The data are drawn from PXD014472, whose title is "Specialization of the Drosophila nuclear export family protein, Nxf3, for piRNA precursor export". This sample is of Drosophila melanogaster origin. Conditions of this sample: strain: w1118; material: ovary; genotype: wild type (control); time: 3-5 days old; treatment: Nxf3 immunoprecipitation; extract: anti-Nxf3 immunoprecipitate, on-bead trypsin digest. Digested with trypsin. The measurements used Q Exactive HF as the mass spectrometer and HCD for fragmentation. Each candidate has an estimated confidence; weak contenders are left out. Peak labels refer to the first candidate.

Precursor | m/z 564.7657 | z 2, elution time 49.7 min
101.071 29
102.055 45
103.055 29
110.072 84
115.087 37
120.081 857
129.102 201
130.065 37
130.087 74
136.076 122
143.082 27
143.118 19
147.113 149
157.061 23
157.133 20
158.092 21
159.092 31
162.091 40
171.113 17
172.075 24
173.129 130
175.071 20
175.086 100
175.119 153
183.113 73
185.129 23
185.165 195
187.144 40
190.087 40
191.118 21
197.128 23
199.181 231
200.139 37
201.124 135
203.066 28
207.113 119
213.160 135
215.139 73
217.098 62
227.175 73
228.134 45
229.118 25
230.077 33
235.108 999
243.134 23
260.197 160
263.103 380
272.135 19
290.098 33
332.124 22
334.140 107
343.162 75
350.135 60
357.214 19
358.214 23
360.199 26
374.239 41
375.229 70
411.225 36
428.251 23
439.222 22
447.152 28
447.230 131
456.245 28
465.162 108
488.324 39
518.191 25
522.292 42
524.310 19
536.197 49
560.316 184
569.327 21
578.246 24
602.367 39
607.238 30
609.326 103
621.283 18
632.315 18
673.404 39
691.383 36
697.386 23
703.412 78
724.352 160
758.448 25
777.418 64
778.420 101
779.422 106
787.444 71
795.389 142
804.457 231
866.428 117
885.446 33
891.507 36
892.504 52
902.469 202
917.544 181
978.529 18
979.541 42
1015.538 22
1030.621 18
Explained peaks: 120.08 [immonium F], 129.10 [y1-H2O], 130.09 [y1-NH3], 147.11 [y1], 235.11 [a2], 260.20 [y2], 263.10 [b2], 332.12 [int. N[Deamidated]SF-H2O], 334.14 [b3], 350.14 [int. N[Deamidated]SF], 357.21 [y3-H2O], 465.16 [int. N[Deamidated]SFD], 522.29 [y4], 607.24 [b6], 609.33 [y5], 724.35 [y6], 795.39 [y7], 866.43 [y8]
ID: DFAAN[Deamidated]SFDIK
Assignment confidence: high, 99%
Alternatives: none
Modified residues: deamidation on N5
Formula: C51H73N11O18
Share of listed intensity explained: 44%
Residues the ladder does not order: D1-F2, F7-D8